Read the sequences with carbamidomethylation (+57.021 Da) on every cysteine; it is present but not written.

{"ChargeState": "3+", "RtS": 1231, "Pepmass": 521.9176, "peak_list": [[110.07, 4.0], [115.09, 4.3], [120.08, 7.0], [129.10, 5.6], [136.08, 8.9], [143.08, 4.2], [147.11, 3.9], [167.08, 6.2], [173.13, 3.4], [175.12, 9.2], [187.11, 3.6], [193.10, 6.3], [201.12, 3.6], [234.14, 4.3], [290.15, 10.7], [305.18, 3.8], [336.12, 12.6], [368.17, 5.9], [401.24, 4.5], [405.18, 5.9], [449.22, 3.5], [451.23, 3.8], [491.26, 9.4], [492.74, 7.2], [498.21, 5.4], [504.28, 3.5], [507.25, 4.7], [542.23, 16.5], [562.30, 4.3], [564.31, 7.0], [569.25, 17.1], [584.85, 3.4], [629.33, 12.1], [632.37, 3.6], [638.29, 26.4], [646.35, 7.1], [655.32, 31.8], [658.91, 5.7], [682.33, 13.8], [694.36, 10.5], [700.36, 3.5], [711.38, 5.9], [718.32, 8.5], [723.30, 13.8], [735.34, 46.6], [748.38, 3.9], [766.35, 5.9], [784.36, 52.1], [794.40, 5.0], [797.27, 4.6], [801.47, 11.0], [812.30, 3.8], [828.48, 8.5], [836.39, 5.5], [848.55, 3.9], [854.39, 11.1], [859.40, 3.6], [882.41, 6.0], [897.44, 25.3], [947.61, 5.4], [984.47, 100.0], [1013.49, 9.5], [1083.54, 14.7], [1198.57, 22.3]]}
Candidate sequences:
1) TMQHALFPDNAYR (0.99)
Chemical formula: C69H102N20O20S
Theoretical neutral mass: 1562.7300 Da
Share of listed intensity explained: 23%
Observed mass: 1562.731 Da
Order not fixed by the main ion series: T1-H4, D9-Y12
Marked peaks:
- 110.07: imm. H
- 120.08: imm. F
- 136.08: imm. Y
- 175.12: y1
- 368.17: y6^2
- 498.21: b4
- 569.25: b5
- 638.29: y5
- 682.33: b6
- 718.32: y6-17
- 735.34: y6
- 882.41: y7

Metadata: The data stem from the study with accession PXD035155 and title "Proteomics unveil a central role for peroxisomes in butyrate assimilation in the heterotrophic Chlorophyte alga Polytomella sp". Species sampled: Polytomella sp. SAG 198.80. Recorded for this sample: strain: SAG 198.80; material: cells; medium: HAP medium with acetate (1 gC/L); time: exponential growth phase. Peptides were generated by digestion with trypsin. The spectra were recorded on Q Exactive HF.